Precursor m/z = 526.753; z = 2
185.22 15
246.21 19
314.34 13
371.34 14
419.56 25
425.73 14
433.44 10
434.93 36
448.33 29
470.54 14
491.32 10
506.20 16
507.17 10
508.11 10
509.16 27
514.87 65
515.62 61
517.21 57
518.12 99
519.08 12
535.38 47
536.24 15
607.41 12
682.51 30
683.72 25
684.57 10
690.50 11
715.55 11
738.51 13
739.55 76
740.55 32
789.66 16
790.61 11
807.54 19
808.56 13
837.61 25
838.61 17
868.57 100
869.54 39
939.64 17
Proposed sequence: IAEGFSSDAR
Probability: 99%
PTMs: none
Chemical formula: C44H69N13O17
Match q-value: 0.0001
Measured neutral mass: 1051.491 Da
Annotation: y2 = 246.21, y4 = 448.33, y5 = 535.38, y6 = 682.51, y7 = 739.55, y8 = 868.57, y8²⁺ = 434.93, y9 = 939.64, y9²⁺ = 470.54, b2 = 185.22, b3 = 314.34, b4 = 371.34, b8 = 807.54, p-H2O²⁺ = 518.12, y5 isotope = 536.24, y7 isotope = 740.55, b8 isotope = 808.56, y8 isotope = 869.54

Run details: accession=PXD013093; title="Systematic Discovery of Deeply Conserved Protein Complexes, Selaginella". The biological material was derived from Selaginella moellendorffii. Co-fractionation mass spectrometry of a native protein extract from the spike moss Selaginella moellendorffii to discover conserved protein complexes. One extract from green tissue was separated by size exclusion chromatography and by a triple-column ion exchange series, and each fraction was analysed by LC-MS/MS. Conditions of this sample: run type: fraction series; material: green tissue; extract: native protein extract, size exclusion chromatography; fraction: SEC fraction 20. The protein sample was treated with trypsin for digestion. Data were collected on Orbitrap Fusion Lumos. Low-resolution MS/MS; allow 0.5 m/z on fragment masses.